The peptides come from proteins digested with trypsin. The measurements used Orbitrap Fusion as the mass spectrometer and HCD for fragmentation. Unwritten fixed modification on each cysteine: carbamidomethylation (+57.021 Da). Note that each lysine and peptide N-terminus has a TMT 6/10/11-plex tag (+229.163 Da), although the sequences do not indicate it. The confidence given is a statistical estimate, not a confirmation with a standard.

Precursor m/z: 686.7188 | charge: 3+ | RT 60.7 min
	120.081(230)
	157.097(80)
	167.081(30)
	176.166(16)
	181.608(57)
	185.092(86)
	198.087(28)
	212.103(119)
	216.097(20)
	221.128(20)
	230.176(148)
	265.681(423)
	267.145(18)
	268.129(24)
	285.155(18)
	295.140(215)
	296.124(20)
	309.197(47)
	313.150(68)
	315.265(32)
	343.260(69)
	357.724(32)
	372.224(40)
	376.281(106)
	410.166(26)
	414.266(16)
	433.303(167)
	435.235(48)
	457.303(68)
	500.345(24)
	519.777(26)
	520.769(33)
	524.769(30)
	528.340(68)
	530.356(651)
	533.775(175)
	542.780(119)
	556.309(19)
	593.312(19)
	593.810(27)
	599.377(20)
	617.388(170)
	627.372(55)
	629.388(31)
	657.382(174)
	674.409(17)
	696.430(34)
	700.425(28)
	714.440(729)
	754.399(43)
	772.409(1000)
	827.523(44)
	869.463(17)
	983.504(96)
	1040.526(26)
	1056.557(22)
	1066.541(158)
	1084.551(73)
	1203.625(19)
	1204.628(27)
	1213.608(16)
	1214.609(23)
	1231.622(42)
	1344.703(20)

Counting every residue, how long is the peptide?
Its length is 15 residues.

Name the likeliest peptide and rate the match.
#1 INAEDPNTFLPSPGK | 99%

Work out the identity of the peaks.
- 120.081: imm. F
- 157.097: PS-CO internal
- 167.081: PS-H2O internal
- 185.092: PS internal
- 198.087: NT-H2O internal
- 212.103: PN internal
- 216.097: NT internal
- 265.681: y3^2+
- 309.197: y4^2+
- 315.265: a1
- 343.260: b1
- 357.724: y5^2+
- 376.281: y1
- 414.266: y6^2+
- 433.303: y2
- 457.303: b2
- 500.345: a3
- 528.340: b3
- 530.356: y3
- 599.377: y4-H2O
- 617.388: y4
- 629.388: a4
- 657.382: b4
- 696.430: y5-H2O
- 714.440: y5
- 754.399: b5-H2O
- 772.409: b5
- 827.523: y6
- 869.463: b6
- 983.504: b7
- 1056.557: a8
- 1066.541: b8-H2O
- 1084.551: b8
- 1203.625: a9
- 1204.628: a9 isotope
- 1213.608: b9-H2O
- 1214.609: b9-NH3
- 1231.622: b9
- 1344.703: b10

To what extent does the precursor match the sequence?
Error in ppm: +7.1 (calculated m/z 686.7139).